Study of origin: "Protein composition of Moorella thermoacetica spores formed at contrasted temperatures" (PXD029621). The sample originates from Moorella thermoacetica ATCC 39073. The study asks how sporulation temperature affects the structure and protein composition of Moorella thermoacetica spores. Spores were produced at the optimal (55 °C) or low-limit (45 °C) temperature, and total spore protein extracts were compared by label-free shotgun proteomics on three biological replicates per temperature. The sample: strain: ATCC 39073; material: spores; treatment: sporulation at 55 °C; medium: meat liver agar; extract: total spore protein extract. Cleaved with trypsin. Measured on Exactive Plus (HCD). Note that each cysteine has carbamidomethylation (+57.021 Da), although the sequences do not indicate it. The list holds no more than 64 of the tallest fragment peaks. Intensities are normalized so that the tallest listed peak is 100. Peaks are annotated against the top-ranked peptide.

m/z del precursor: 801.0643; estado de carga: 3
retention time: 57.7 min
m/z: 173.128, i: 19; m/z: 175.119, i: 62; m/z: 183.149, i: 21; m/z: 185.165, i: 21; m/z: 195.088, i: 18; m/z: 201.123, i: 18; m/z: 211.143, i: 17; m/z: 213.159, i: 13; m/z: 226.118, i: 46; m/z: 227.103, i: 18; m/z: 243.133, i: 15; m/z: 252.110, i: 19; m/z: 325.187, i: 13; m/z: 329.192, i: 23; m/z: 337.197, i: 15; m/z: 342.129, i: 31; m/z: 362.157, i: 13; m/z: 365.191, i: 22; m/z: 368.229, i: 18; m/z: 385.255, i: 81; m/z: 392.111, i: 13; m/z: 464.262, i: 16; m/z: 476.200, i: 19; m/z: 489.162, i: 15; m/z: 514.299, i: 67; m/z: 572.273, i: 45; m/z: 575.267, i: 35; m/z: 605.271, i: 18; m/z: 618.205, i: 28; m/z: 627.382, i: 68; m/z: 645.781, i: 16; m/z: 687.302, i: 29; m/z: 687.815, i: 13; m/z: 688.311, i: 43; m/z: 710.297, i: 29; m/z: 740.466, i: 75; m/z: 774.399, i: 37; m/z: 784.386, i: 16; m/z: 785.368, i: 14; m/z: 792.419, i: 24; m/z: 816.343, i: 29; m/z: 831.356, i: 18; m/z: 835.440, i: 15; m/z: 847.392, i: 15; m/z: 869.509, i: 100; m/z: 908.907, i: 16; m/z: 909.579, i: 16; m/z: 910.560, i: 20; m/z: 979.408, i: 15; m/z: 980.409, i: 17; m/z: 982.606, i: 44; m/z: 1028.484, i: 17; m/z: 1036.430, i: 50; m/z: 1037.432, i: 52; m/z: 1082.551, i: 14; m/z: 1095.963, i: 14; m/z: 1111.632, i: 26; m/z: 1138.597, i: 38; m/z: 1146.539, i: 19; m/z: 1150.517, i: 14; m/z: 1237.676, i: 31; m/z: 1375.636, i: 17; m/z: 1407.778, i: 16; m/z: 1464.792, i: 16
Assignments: 175.119 y1 +R | 385.255 y3 +PL | 514.299 y4 +E | 627.382 y5 +I | 740.466 y6 +L | 869.509 y7 +E | 1111.632 y9 +EL | 362.157 b3 +SHH | 476.200 b4 +N | 575.267 b5 +V | 1028.484 b10 | 645.781 b12²⁺ +DM(+15.99) | 710.297 b13²⁺ +E | 831.356 b15²⁺ +LE | 368.229 y3-NH3 | 784.386 b8-H2O | 785.368 b8-NH3 | 183.149 internal LP-CO | 211.143 internal LP | 227.103 internal PE | 243.133 internal EL | 252.110 internal HN | 325.187 internal GGLP | 342.129 internal PED | 392.111 internal EDM(+15.99) | 489.162 internal PEDM(+15.99) | 618.205 internal PEDM(+15.99)E
Best hit: SHHNVGGLPEDM(+15.99)ELELIEPLR
Confidence: confident, 99%
Close rivals: none
Modifications: oxidation on M12; Formula: C103H165N29O35S; Calculated mass: 2400.1744 Da; Mass error: -1.4 ppm; Backbone bonds with an ion: 12 of 20; Order not shown by the fragments: S1-H3, G6-E10, D11-M12, P19-L20